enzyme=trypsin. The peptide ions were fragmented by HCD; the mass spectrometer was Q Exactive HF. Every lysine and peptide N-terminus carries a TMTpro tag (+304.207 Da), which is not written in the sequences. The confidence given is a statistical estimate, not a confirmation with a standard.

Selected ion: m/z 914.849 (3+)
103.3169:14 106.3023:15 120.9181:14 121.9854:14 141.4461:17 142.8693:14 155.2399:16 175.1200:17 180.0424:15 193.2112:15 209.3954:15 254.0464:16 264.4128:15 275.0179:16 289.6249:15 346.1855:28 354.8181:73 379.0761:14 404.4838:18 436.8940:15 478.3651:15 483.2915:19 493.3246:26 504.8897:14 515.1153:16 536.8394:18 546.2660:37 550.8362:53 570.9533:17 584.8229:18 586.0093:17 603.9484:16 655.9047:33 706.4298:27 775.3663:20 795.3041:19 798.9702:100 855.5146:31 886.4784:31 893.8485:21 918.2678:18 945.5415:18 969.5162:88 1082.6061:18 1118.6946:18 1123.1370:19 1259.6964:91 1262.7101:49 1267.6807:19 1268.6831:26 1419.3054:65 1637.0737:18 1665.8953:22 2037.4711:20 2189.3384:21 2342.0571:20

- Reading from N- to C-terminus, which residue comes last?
  Arginine, symbol R.

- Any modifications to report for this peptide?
  Yes, this peptide carries oxidation on M11.

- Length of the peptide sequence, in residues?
  It has 19 residues.

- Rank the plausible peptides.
  EKFSPLTANLM[Oxidation]NLLAENGR (very high)

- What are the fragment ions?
  * 175.1200 = y1
* 346.1855 = y3
* 546.2660 = y5
* 550.8362 = b4 2+
* 655.9047 = b6 2+
* 706.4298 = b7 2+
* 798.9702 = b9 2+
* 855.5146 = b10 2+
* 886.4784 = y8
* 969.5162 = y9-CH4SO
* 1082.6061 = y10-CH4SO
* 1267.6807 = y12-CH4SO
* 1268.6831 = y12-CH4SO iso1
* 1665.8953 = y16-CH4SO